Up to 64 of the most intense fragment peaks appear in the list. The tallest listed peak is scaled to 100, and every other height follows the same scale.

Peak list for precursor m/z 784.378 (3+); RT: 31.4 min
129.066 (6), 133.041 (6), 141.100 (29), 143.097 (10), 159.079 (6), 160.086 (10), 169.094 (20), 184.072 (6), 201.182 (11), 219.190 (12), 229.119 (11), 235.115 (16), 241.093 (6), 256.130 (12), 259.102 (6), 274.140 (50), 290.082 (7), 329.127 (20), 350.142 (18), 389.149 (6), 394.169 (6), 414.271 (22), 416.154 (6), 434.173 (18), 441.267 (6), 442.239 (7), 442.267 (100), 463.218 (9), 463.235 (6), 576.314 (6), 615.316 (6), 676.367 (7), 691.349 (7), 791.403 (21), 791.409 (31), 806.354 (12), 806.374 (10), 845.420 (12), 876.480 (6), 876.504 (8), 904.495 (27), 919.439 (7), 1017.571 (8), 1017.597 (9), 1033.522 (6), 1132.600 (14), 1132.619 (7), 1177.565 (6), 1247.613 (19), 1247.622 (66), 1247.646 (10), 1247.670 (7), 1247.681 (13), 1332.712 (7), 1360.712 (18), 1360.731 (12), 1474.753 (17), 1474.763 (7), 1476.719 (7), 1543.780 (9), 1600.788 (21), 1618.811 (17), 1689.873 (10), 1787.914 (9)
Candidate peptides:
1. (+304.21)-HPHDIIDDINSGAVEC(+57.02)PAS	99%
Modified residues: an iTRAQ 8-plex tag on the N-terminus and carbamidomethylation on C16 | Formula: C92[13C]7H155N28[15N]O35S | Backbone bonds with an ion: 12 of 18 | Protein match: Large ribosomal subunit protein uL11 (Rpl12, P35979) | Protein's organism: Mus musculus | Neutral mass: 2350.112 Da | Order not shown by the fragments: P2-D4, S11-G12, V14-E15, P17-S19
Fragment ions: internal-GA = 129.066, imm. C(cam) = 133.041, y2-18 = 159.079, internal-DI = 229.119, internal-NSG-18 = 241.093, y3-18 = 256.130, internal-NSG = 259.102, y3 = 274.140, internal-EC(+57.02) = 290.082, internal-C(+57.02)PA = 329.127, internal-VEC(+57.02) = 389.149, a1 = 414.271, y4-18 = 416.154, y4 = 434.173, b1 = 442.267, internal-PHDII = 576.314, b8-18^2 = 615.316, b4 = 791.409, b13^2 = 845.420, a5 = 876.504, b5 = 904.495, b6 = 1017.571, b7 = 1132.600, b8 = 1247.622, a9 = 1332.712, b9 = 1360.712, b10 = 1474.763, b11-18 = 1543.780, b12-18 = 1600.788, b12 = 1618.811, b13 = 1689.873

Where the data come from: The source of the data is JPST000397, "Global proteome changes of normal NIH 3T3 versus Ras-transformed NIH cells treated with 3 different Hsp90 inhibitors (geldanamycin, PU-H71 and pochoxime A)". Source organism: Mus musculus. Recorded for this sample: material: cultured fibroblast cells; time: 24 h treatment; medium: DMEM with 10% fetal bovine serum; mixed in run: normal NIH-3T3 and Ras-transformed NIH-3T3 cells treated with vehicle (DMSO), geldanamycin, PU-H71 or pochoxime A. The digestion used trypsin. Spectrometer: TripleTOF 5600.